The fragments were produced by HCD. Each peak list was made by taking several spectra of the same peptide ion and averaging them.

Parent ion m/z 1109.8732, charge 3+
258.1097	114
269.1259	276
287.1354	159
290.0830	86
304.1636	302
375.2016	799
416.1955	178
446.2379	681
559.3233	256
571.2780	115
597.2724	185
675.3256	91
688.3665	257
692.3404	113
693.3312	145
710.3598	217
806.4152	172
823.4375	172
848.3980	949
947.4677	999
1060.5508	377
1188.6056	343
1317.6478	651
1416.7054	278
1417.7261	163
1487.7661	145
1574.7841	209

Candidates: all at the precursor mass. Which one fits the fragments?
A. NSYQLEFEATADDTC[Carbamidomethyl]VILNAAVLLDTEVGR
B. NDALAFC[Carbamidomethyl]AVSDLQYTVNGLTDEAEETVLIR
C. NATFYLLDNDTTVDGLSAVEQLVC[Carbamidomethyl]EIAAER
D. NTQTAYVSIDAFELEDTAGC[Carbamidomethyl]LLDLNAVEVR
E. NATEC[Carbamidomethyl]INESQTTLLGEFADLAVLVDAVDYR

Result: C, NATFYLLDNDTTVDGLSAVEQLVC[Carbamidomethyl]EIAAER.

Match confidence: almost certain
Marked peaks:
ion	m/z
int EQ	258.1097
b3-H2O	269.1259
b3	287.1354
int C[Carbamidomethyl]E	290.0830
y2	304.1636
y3	375.2016
b4-H2O	416.1955
y4	446.2379
y5	559.3233
b5	597.2724
y6	688.3665
b6-H2O	692.3404
b6-NH3	693.3312
b6	710.3598
b7-NH3	806.4152
b7	823.4375
y7	848.3980
y8	947.4677
y9	1060.5508
y10	1188.6056
y11	1317.6478
y12	1416.7054
y12 13C	1417.7261
y13	1487.7661
y14	1574.7841